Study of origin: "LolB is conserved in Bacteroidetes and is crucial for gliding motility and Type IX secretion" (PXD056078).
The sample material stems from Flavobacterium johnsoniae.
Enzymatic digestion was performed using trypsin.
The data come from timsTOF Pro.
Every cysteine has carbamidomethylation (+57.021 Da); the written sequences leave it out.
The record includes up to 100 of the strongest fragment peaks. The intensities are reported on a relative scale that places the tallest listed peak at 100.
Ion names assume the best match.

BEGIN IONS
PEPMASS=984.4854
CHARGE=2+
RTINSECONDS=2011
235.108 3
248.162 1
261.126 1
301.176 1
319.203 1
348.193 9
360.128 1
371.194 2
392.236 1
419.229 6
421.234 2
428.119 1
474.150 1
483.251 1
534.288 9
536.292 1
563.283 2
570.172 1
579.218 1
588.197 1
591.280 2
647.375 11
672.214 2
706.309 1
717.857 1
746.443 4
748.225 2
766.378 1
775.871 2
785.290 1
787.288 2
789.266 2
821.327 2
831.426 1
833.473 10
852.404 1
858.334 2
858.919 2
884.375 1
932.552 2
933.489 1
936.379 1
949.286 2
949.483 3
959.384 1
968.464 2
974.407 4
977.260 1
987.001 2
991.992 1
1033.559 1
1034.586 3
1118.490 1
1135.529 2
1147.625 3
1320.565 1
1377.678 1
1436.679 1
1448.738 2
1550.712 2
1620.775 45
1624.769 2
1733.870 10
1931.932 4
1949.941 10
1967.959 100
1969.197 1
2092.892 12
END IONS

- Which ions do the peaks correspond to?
  248.162 = y2+ | 319.203 = y3+ | 534.288 = y5+ | 647.375 = y6+ | 746.443 = y7+ | 833.473 = y8+ | 932.552 = y9+ | 1147.625 = y11+ | 1377.678 = y13+ | 717.857 = y14++ | 1620.775 = y16+ | 1733.870 = y17+ | 235.108 = b2+ | 348.193 = b3+ | 419.229 = b4+ | 591.280 = b6+ | 706.309 = b7+ | 821.327 = b8+ | 766.378 = y15-H2O++ | 858.919 = y17-NH3++ | 563.283 = a6+ | 1967.959 = p+

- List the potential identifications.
  - AYIAN(deam)GDDNTVSVINTATK (confident, 98%)

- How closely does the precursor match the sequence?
  That is an error of +4.0 ppm, since the calculated m/z is 984.4815.

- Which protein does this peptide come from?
  40-residue YVTN family beta-propeller repeat protein (Fjoh_3065, A5FFE0), residues 190 to 208.

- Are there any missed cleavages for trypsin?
  No missed sites.